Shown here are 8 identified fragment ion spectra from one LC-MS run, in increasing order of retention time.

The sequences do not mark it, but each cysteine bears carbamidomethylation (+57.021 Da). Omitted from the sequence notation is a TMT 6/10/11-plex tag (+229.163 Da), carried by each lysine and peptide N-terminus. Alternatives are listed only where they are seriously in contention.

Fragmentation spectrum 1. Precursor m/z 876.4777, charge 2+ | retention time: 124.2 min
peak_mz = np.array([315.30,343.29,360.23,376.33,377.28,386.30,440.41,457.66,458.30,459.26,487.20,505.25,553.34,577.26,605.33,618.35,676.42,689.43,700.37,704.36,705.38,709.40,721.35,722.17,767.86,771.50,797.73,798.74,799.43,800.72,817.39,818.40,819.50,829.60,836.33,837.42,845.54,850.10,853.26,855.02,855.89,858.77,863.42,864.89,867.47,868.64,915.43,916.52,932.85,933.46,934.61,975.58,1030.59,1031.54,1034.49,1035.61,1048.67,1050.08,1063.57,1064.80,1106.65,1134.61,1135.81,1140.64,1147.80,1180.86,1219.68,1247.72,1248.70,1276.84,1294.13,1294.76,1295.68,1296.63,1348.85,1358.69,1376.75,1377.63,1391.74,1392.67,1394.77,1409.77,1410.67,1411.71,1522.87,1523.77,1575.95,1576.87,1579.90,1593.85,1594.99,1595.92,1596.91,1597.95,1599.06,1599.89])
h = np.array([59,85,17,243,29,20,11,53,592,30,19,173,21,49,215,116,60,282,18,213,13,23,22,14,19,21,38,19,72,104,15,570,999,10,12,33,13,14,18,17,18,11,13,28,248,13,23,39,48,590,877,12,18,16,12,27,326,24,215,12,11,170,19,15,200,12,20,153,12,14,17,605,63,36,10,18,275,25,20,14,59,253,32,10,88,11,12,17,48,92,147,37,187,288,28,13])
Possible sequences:
#1 LDFVDDEALEK 99%
Formula: C73[13C]8H128N14[15N]2O26
Calculated mass: 1750.9395 Da
Protein's organism: Paratrimastix pyriformis
Residues whose order the peaks leave open: none
Peak identities:
b(5)	819.50
b(6)	934.61
y(9)	1294.76
b(2)	458.30
y(6)	933.46
y(5)	818.40
y(7)	1048.67
y(4)	689.43
b(10)	1376.75
y(10)	1409.77
precursor-H2O^2	867.47
y(1)	376.33
b(7)	1063.57
b(3)	605.33
b(4)	704.36
y(8)	1147.80
y(2)	505.25
b(8)	1134.61
b(9)	1247.72
y(3)	618.35
b(1)	343.29
y(9) iso1	1295.68
a(4)	676.42
a(1)	315.30
a(3)	577.26
y(10) iso1	1410.67
b(2) iso1	459.26
y(1) iso1	377.28
a(7)	1035.61
b(10) iso1	1377.63
y(6)-H2O	915.43
a(9)	1219.68
b(4) iso1	705.38
b(9) iso1	1248.70

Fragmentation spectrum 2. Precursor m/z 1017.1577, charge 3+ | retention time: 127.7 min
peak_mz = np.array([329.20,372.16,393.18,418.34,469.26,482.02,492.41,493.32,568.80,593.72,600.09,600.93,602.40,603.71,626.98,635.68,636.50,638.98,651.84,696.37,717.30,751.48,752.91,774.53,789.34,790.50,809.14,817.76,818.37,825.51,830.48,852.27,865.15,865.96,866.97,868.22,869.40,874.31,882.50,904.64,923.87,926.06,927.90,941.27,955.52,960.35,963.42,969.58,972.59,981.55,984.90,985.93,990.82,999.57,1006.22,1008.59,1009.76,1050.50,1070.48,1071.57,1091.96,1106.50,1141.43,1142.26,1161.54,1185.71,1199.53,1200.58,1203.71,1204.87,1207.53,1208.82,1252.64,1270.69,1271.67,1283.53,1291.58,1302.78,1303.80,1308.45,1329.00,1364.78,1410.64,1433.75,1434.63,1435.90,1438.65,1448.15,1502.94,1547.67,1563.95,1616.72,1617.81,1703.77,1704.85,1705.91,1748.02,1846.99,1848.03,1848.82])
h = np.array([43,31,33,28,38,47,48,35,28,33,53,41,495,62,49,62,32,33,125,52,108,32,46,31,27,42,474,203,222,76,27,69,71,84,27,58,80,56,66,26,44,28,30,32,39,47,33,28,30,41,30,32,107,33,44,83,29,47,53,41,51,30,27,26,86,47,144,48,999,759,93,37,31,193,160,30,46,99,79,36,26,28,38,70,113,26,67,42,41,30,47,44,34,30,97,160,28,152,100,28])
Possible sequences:
#1 YVFNDSDEAYNSLVPGSHEQVFFR 99%
Formula: C136[13C]4H198N33[15N]O43
Calculated mass: 3048.4457 Da
Protein's organism: Paratrimastix pyriformis
Residues whose order the peaks leave open: Y1-V2, F3-S6, G16-H18, E19-V21, F23-R24
Peak identities:
y(10)	1203.71
y(10) iso1	1204.87
y(10)^2	602.40
y(14)^2	809.14
b(12)^2	817.76
b(9)	1270.69
b(9) iso1	1271.67
b(14)	1846.99
b(8)	1199.53
y(11)^2	651.84
y(17)^2	990.82
b(14) iso1	1848.03
y(11)	1302.78
y(11) iso1	1303.80
y(6)	825.51
b(10)	1433.75
b(8) iso1	1200.58
b(2)	492.41
y(10)-H2O	1185.71
y(13)	1502.94
b(6)	955.52
y(3)	469.26
b(9)-H2O	1252.64
b(15)^2	972.59
b(13)	1748.02
b(22)^2	1364.78
y(16)^2	926.06

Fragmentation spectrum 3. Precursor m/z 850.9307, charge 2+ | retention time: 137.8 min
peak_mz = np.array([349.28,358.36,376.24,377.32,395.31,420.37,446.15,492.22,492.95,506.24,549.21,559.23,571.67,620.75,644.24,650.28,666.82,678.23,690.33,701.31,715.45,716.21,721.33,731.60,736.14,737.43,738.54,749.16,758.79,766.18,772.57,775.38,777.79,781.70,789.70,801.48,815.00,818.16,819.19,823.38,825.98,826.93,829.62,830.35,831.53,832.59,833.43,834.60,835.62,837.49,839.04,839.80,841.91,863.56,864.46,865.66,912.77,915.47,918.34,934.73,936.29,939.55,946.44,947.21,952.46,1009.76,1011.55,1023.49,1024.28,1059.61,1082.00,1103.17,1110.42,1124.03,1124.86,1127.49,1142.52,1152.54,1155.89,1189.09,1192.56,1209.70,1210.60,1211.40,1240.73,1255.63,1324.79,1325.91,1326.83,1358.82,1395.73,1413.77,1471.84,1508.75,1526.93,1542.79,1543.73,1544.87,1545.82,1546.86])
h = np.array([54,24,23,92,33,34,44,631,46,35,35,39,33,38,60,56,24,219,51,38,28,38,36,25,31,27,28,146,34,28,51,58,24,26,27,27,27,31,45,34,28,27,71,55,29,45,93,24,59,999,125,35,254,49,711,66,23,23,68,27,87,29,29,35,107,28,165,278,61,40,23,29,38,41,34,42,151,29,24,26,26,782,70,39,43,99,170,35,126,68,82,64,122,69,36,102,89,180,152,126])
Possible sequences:
#1 FDGEADFMLASIR 99%
Formula: C73[13C]4H118N17[15N]O23S
Calculated mass: 1699.8442 Da
Residues whose order the peaks leave open: none
Peak identities:
y(7)	837.49
y(11)	1209.70
b(6)	864.46
b(2)	492.22
y(9)	1023.49
precursor-H2O^2	841.91
b(4)	678.23
y(12)	1324.79
b(7)	1011.55
b(8)	1142.52
b(5)	749.16
b(10)	1326.83
y(8)	952.46
b(9)	1255.63
b(1)	377.32
b(11)-H2O	1395.73
y(11) iso1	1210.60
b(12)-H2O	1508.75
b(11)	1413.77
a(4)	650.28
a(1)	349.28
y(6)	690.33
b(12)	1526.93
a(5)	721.33
y(12) iso1	1325.91
b(3)	549.21
y(10)	1152.54
y(11)-NH3	1192.56

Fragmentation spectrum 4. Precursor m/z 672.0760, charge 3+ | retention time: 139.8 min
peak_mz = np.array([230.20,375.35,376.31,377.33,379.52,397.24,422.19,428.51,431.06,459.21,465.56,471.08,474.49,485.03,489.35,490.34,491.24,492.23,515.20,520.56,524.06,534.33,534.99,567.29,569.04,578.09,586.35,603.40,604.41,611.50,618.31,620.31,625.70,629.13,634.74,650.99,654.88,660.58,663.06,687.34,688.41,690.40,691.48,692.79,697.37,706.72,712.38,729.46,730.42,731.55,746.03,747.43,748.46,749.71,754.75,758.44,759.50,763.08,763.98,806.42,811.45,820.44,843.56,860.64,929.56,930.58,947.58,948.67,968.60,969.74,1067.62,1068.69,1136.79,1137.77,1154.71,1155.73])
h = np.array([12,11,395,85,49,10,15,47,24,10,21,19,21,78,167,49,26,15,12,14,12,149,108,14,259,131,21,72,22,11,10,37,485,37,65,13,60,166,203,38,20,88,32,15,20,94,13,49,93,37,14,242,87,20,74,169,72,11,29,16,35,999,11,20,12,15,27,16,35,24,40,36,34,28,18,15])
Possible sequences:
#1 NFPVAPLVSLGSNIK 99%
Formula: C88[13C]8H158N20[15N]2O24
Calculated mass: 2013.2028 Da
Protein's organism: Paratrimastix pyriformis
Residues whose order the peaks leave open: N1-V4, P6-L7
Peak identities:
b(14)^2	820.44
b(10)-H2O^2	625.70
y(1)	376.31
b(9)-H2O^2	569.04
y(5)	747.43
b(11)^2	663.06
b(5)	758.44
y(2)	489.35
b(8)^2	534.33
b(9)^2	578.09
b(12)^2	706.72
y(5)-NH3 or a(5)	730.42
y(4)	690.40
y(5) iso1	748.46
y(1) iso1	377.33
b(7)^2	485.03
b(5) iso1	759.50
y(3)	603.40
y(2) iso1	490.34
y(5)-H2O	729.46
b(8)	1067.62
b(4)	687.34
y(10)^2	629.13
b(7)	968.60
y(4) iso1	691.48
y(7)	947.58
b(7) iso1	969.74
y(3) iso1	604.41
y(3)-NH3	586.35
y(7)^2	474.49
b(4) iso1	688.41
b(9)	1154.71
y(7) iso1	948.67
b(9) iso1	1155.73

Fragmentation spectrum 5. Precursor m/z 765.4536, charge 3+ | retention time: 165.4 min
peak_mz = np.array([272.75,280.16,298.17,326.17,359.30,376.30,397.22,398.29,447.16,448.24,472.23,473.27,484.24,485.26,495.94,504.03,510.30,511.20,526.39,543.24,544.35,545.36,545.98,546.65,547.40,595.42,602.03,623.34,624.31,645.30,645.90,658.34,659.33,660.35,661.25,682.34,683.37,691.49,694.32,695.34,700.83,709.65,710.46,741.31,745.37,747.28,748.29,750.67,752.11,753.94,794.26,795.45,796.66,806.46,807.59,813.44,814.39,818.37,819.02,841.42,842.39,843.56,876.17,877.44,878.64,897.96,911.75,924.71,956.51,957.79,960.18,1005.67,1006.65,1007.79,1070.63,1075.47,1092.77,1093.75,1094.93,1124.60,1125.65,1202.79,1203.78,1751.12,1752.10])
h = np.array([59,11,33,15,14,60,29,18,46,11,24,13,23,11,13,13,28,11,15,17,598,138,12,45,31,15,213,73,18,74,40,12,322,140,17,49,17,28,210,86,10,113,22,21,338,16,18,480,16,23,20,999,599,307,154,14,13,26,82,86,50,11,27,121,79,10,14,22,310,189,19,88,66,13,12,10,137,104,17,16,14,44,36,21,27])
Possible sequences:
#1 EIPLIPISPDLAFDPAK 99%
Formula: C103[13C]8H178N20[15N]2O29
Calculated mass: 2293.3339 Da
Protein's organism: Paratrimastix pyriformis
Residues whose order the peaks leave open: E1-I2, P3-L4, P6-I7, P9-L11
Peak identities:
b(5)	795.45
y(3)	544.35
y(12)^2	750.67
b(12)^2	745.37
y(4)	659.33
y(5)	806.46
y(9)^2	602.03
y(5) iso1	807.59
y(4) iso1	660.35
y(3) iso1	545.36
b(8)	1092.77
y(6)	877.44
b(11)^2	709.65
b(8) iso1	1093.75
b(7)	1005.67
y(10)^2	645.30
b(7) iso1	1006.65
y(1)	376.30
y(3)^2	272.75
b(4)	682.34
y(2)	447.16
y(9)	1202.79
y(9) iso1	1203.78
b(14)^2	876.17
b(14) iso1	1752.10
b(13)^2	818.37
b(2)	472.23
b(15)^2	924.71
b(14)	1751.12
y(12)-H2O^2	741.31
b(4) iso1	683.37
y(2) iso1	448.24

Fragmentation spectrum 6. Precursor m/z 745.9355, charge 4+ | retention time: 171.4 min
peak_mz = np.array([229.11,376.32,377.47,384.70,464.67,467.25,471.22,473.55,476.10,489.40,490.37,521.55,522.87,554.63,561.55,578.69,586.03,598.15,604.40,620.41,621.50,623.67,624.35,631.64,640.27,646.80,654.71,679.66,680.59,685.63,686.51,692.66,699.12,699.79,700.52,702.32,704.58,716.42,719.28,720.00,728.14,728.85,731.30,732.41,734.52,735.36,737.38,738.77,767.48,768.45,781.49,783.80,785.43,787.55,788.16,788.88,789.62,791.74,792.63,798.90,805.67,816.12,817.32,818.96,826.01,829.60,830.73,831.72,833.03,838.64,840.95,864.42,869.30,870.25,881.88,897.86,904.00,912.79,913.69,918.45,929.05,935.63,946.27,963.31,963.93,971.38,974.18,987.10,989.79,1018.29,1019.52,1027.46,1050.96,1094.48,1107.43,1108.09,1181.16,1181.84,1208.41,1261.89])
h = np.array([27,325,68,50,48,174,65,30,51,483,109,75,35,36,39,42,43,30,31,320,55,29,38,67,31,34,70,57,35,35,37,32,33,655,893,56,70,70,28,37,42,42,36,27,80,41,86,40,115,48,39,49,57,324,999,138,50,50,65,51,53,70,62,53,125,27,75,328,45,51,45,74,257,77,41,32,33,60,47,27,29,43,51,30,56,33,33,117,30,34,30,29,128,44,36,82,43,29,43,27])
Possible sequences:
#1 DNVASLVLKPLTDFQNFMIK 99%
Formula: C129[13C]12H229N28[15N]3O36S
Calculated mass: 2979.7076 Da
Residues whose order the peaks leave open: D1-S5, V7-K9, P10-Q15
Peak identities:
b(9)^2	699.79
y(2)	489.40
y(1)	376.32
y(3)	620.41
b(15)^2	1050.96
y(4)	767.48
y(2) iso1	490.37
b(16)^2	1108.09
y(10)-H2O^2	734.52
b(5)	716.42
y(1) iso1	377.47
y(3) iso1	621.50
y(4) iso1	768.45
b(6)	829.60

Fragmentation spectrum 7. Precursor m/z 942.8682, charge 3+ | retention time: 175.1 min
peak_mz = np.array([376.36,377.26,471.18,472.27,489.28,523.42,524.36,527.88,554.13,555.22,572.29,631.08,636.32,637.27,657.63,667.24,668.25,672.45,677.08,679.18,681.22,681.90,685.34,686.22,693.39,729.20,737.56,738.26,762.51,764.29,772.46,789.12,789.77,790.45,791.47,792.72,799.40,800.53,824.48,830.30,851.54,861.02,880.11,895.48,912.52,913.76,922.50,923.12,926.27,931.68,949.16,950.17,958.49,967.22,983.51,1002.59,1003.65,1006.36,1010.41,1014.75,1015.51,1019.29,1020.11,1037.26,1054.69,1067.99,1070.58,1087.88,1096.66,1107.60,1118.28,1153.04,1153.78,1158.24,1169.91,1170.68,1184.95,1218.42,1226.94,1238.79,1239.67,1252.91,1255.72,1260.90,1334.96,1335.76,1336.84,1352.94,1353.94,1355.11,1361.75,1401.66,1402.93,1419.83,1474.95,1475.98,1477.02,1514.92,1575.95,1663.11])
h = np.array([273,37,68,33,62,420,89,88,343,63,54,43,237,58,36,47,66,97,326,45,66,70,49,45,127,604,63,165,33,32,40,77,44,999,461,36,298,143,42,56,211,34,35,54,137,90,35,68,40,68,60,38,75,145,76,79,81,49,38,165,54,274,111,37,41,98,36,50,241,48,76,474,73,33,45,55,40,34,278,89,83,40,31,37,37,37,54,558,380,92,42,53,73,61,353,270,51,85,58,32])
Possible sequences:
#1 VFNSIPPFETLPANSAIYLFK 99%
Formula: C131[13C]8H210N26[15N]2O34
Calculated mass: 2825.5773 Da
Protein's organism: Paratrimastix pyriformis
Residues whose order the peaks leave open: V1-I5, P6-T10, A13-N14
Peak identities:
b(5)	790.45
b(11)-H2O^2	729.20
y(10)	1352.94
b(19)^2	1153.04
b(5) iso1	791.47
y(2)	523.42
y(10) iso1	1353.94
b(11)	1474.95
y(10)^2	677.08
y(4)	799.40
y(16)^2	1019.29
y(1)	376.36
b(11) iso1	1475.98
y(3)	636.32
b(11)^2	738.26
b(17)^2	1014.75
y(4) iso1	800.53
y(5)	912.52
b(10)-H2O^2	672.45
y(2) iso1	524.36
y(9)-NH3	1238.79
y(9)-NH3 iso1	1239.67
y(6)	983.51
y(3) iso1	637.27
b(3)-H2O	572.29
b(10)	1361.75
b(5)-H2O	772.46
y(1) iso1	377.26
y(7)	1070.58
y(9)	1255.72

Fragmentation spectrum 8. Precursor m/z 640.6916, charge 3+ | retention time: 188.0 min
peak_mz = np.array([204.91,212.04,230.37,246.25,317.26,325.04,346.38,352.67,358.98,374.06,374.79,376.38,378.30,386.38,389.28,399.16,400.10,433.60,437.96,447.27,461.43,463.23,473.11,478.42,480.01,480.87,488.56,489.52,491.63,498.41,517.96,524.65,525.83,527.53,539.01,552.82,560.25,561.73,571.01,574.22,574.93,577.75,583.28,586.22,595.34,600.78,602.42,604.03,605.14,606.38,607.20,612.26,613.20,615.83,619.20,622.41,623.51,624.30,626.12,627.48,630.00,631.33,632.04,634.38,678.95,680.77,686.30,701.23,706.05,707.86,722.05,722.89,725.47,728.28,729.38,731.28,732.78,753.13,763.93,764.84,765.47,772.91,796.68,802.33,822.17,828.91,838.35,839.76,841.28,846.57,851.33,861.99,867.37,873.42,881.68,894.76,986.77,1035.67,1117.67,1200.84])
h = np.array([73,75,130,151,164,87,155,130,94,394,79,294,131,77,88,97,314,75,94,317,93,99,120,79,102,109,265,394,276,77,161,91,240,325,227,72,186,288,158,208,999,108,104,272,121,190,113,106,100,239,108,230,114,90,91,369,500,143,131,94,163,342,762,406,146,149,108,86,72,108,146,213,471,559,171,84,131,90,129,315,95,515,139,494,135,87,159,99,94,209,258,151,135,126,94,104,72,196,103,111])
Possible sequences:
#1 AVVLLAEGASFCVGAAR 99%
Formula: C82[13C]4H143N22[15N]O24S
Calculated mass: 1919.0502 Da
Protein's organism: Paratrimastix pyriformis
Residues whose order the peaks leave open: A1-V2, V3-L4, A6-E7, F11-C12
Peak identities:
b(14)^2	802.33
b(5)	725.47
y(4)	374.06
b(9)^2	527.53
b(13)-H2O^2	764.84
b(2)	400.10
b(8)^2	491.63
b(4)	612.26
y(3) or y(6)^2	317.26
b(10)^2	571.01
y(8)	867.37
b(16)^2	873.42
y(5)	473.11
b(4) iso1	613.20
y(10)^2	498.41

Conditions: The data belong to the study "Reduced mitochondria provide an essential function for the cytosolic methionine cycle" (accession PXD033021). Sample from Paratrimastix pyriformis. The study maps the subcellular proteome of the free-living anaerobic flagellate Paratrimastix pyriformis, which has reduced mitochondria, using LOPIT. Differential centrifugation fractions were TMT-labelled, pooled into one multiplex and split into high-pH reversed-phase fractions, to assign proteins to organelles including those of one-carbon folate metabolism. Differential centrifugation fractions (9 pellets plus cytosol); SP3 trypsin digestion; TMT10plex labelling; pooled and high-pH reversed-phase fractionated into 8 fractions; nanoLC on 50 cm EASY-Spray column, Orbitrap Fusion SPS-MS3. The sample: material: cells; tmt channels: differential centrifugation subcellular fractions (LOPIT). Enzyme used for proteolysis: trypsin. Instrument: Orbitrap Fusion, CID. Fragment masses are of low resolution, good to about 0.5 m/z.